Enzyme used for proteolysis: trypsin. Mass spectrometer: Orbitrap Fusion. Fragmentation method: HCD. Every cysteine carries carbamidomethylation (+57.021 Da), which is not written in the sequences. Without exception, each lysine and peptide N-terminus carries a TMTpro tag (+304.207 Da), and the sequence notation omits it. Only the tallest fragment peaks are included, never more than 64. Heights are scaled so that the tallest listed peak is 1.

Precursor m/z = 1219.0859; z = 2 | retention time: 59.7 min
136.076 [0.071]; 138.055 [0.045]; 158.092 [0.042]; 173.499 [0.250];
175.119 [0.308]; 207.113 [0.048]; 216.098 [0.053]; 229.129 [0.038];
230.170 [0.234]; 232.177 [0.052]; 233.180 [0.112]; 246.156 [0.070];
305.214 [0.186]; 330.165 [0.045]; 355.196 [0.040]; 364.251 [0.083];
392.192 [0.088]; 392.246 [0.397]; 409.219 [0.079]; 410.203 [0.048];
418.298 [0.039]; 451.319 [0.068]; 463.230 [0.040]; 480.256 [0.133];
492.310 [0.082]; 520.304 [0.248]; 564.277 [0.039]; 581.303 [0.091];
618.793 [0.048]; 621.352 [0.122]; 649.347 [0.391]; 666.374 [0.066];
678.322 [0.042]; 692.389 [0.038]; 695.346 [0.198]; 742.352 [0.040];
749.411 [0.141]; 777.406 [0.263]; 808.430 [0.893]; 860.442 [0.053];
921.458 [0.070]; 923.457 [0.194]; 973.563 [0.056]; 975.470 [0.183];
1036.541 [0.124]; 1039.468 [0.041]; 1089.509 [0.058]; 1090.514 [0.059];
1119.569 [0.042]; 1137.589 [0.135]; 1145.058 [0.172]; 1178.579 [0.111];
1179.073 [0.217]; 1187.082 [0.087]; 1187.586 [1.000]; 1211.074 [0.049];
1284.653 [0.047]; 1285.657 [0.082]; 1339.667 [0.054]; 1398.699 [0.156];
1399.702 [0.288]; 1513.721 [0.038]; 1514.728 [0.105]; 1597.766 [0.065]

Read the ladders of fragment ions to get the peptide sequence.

Since the precursor at m/z 1219.0859 has charge 2+, its neutral mass is 2436.157 Da.

y ladder as read from the C-terminus, with water plus a proton (19.018) as the base:
y1 175.119: +156.101 = R
y2 246.156: +71.037 = A
y3 409.219: +163.063 = Y
y4 480.256: +71.037 = A
y5 581.303: +101.047 = T
y6 695.346: +114.043 = N
y7 808.430: +113.084 = L/I
y8 923.457: +115.027 = D
y9 1036.541: +113.084 = L/I
y10 1137.589: +101.048 = T
y11 1284.653: +147.064 = F
y12 1398.699: +114.046 = N
y13 1513.721: +115.022 = D
From the final y ion to the whole peptide (MH+): 923.44 = a gap of unknown composition

b ions, from the N-terminus, starting at a proton (1.007):
b1 392.246: +391.239 = S with the terminal +304.21
b2 520.304: +128.058 = Q
b3 649.347: +129.043 = E
b4 777.406: +128.059 = Q
b6 1039.468: +262.062 = tentatively D + M(+15.99), or M + M, order unknown

Between the cleavages of b 777.406 and y 1513.721, by the precursor mass: 147.04 = M(+15.99)

The matching peptide is SQEQM[Oxidation]DNFTLDINTAYAR; 2436.155 Da is its calculated mass. Note that the steps do not separate L from I.

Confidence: 0.99
Fragment matches:
175.119: y1
246.156: y2
409.219: y3
480.256: y4
581.303: y5
695.346: y6
808.430: y7
923.457: y8
1036.541: y9
1137.589: y10
1284.653: y11
1398.699: y12
1513.721: y13
392.246: b1
520.304: b2
649.347: b3
777.406: b4
1039.468: b6
158.092: y1-NH3
229.129: y2-NH3
392.192: y3-NH3
463.230: y4-NH3
564.277: y5-NH3
678.322: y6-NH3
1119.569: y10-H2O
860.442: b5-CH4SO
975.470: b6-CH4SO
1089.509: b7-CH4SO
364.251: a1
492.310: a2
621.352: a3
749.411: a4
1187.082: parent-CH4SO++
216.098: NT internal
330.165: TLD internal
136.076: immonium Y
305.214: intact tag
1090.514: b7-CH4SO isotope